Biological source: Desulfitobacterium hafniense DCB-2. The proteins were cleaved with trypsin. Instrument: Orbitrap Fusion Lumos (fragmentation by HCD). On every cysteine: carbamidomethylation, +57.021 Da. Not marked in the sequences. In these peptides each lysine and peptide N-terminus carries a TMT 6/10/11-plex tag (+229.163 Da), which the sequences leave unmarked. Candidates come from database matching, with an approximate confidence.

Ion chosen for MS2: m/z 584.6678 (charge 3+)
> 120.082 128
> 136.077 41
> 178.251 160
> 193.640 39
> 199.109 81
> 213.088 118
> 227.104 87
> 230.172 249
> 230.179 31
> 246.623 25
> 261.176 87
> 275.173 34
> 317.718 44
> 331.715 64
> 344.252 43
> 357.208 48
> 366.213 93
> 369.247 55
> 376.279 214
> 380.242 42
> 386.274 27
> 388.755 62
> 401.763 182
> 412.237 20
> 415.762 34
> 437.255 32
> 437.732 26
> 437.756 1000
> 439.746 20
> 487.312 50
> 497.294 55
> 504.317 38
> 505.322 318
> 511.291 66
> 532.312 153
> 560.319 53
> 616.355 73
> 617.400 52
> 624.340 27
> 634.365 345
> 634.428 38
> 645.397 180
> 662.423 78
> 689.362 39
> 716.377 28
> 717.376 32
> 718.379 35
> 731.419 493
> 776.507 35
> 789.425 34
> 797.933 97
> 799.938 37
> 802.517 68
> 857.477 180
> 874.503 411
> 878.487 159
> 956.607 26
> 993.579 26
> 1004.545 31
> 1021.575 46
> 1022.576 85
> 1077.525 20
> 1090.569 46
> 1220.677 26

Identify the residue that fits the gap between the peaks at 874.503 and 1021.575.
Gap 147.072: phenylalanine (F), residue mass 147.068.

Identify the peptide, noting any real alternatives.
1. RYLPDFPEEK (confidence 99%)

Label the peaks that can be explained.
immonium F 120.082 | immonium Y 136.077 | b1^2+ 193.640 | int. PE-28 199.109 | int. PD 213.088 | int. PE 227.104 | cleaved tag 230.172 | b2^2+ 275.173 | b3^2+ 331.715 | y4-18^2+ 357.208 | y4^2+ 366.213 | y1 376.279 | b4^2+ 380.242 | b1 386.274 | b5^2+ 437.756 | y5^2+ 439.746 | y2-18 487.312 | y2 505.322 | b6^2+ 511.291 | b2-17 532.312 | y3-18 616.355 | b8^2+ 624.340 | y3 634.365 | a3 634.428 | b3-17 645.397 | b3 662.423 | y4 731.419 | b5-17 857.477 | b5 874.503 | y5 878.487 | a6 993.579 | b6-17 1004.545 | b6 1021.575 | y7 1090.569